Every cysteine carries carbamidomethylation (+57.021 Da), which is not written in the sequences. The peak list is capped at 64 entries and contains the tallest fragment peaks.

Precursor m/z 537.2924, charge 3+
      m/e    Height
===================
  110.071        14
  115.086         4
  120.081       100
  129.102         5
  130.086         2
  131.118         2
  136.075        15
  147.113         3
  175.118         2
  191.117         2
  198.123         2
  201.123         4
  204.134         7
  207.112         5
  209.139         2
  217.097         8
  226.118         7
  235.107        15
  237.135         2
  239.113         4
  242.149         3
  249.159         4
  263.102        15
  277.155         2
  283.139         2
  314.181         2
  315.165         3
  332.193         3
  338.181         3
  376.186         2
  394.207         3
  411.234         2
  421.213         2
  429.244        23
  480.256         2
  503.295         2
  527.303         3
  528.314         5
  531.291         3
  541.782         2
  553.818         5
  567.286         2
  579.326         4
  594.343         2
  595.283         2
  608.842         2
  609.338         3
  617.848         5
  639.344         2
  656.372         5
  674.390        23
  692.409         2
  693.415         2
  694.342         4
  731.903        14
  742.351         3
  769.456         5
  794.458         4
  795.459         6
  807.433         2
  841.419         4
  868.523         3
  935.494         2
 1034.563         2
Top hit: FDLQTHVIQVPQGK [confident]
PTMs: none
Precursor mass error: -4.4 ppm
Matched intensity: 78%
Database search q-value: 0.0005
Source protein: PHD finger protein 10 (PHF10, Q8WUB8)
Position in protein: 226-239
Precursor neutral mass: 1608.855 Da
Specificity: one end was not made by the enzyme
Residues whose order the peaks leave open: none
Identified fragments: 110.07 (immonium H); 120.08 (immonium F); 129.10 (y_1-H2O); 130.09 (y_1-NH3); 147.11 (y_1); 198.12 (internal-PQ-CO); 204.13 (y_2); 209.14 (internal-HV-CO); 226.12 (internal-PQ); 235.11 (a_2); 237.14 (internal-HV); 239.11 (internal-TH); 242.15 (internal-LQ); 263.10 (b_2); 283.14 (internal-PQG); 314.18 (y_3-H2O); 315.17 (y_3-NH3); 332.19 (y_3); 338.18 (internal-THV); 376.19 (b_3); 411.23 (y_4-H2O); 421.21 (b_7^2); 429.24 (y_4); 480.26 (internal-LQTH); 503.30 (y_9^2); 528.31 (y_5); 531.29 (precursor-H2O^3); 541.78 (b_9^2); 553.82 (y_10^2); 608.84 (y_11-H2O^2); 609.34 (y_11-NH3^2); 617.85 (y_11^2); 639.34 (y_6-NH3); 656.37 (y_6); 674.39 (y_12^2); 731.90 (y_13^2); 742.35 (b_6); 769.46 (y_7); 841.42 (b_7); 868.52 (y_8)

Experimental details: The sample was obtained from Homo sapiens. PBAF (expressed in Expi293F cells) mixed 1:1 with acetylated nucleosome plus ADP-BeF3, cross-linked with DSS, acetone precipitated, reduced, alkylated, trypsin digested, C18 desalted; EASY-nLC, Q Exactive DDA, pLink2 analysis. Sample conditions: strain: Expi293F; material: purified recombinant PBAF complex bound to acetylated nucleosome; treatment: DSS cross-linking with ADP-BeF3. The proteins had been digested by trypsin. The fragmentation method was HCD, and the measurements were made on Q Exactive.